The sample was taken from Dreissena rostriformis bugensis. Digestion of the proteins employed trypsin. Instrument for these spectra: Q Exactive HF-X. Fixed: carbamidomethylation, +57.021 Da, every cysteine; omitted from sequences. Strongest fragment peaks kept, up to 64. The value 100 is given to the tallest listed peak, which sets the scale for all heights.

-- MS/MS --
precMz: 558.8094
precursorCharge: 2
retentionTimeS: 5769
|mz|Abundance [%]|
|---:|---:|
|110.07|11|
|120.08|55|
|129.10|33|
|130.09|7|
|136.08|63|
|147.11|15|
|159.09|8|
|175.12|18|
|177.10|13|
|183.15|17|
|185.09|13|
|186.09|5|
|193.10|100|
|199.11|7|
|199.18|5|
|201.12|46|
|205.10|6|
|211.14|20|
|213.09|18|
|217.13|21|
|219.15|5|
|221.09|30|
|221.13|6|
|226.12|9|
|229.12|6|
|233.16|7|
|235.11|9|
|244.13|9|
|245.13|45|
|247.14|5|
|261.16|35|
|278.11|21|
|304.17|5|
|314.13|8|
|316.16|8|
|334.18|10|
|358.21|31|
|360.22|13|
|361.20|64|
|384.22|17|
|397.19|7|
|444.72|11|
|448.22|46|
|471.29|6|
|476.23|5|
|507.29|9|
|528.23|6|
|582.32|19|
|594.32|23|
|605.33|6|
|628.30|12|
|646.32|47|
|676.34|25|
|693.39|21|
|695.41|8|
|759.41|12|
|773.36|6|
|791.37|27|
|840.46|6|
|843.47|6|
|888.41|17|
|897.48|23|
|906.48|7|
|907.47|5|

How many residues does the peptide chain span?
It has 10 residues.

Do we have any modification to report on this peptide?
Yes, oxidation on M8.

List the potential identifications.
#1 LPFLPTPM[Oxidation]GK, 99%

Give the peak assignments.
120.08 = imm F, 129.10 = y1-H2O, 130.09 = y1-NH3, 147.11 = y1, 183.15 = a2, 211.14 = b2, 358.21 = b3, 384.22 = y4-CH4SO, 448.22 = y4, 471.29 = b4, 582.32 = y6-CH4SO, 646.32 = y6, 695.41 = y7-CH4SO, 759.41 = y7, 906.48 = y8